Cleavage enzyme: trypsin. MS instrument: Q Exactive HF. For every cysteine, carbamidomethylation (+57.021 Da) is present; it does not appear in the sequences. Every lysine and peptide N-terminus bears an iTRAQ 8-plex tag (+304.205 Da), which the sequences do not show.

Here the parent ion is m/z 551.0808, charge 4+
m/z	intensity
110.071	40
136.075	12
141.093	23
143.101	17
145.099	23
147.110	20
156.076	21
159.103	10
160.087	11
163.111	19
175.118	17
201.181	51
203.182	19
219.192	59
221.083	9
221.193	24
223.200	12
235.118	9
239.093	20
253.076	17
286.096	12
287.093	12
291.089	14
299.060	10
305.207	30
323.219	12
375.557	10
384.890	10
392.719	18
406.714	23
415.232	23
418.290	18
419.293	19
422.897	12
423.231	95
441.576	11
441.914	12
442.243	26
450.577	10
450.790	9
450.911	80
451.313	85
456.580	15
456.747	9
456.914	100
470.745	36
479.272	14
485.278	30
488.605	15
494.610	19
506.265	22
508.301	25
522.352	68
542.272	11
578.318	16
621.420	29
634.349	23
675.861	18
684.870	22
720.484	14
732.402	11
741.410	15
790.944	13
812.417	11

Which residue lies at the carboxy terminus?
The residue is lysine (K).

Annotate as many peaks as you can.
m/z 451.31: y1
m/z 522.35: y2
m/z 621.42: y3
m/z 720.48: y4
m/z 450.79: b2(2+)
m/z 508.30: b3(2+)
m/z 384.89: b4(3+)
m/z 634.35: b5(2+)
m/z 423.23: b5(3+)
m/z 684.87: b6(2+)
m/z 456.91: b6(3+)
m/z 741.41: b7(2+)
m/z 494.61: b7(3+)
m/z 790.94: b8(2+)
m/z 675.86: b6-H2O(2+)
m/z 732.40: b7-H2O(2+)
m/z 110.07: imm(H)
m/z 136.08: imm(Y)

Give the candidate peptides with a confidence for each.
YKDHDTIVVAK
Reliability: 99%

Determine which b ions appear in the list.
b2, b3, b4, b5, b6, b7 and b8.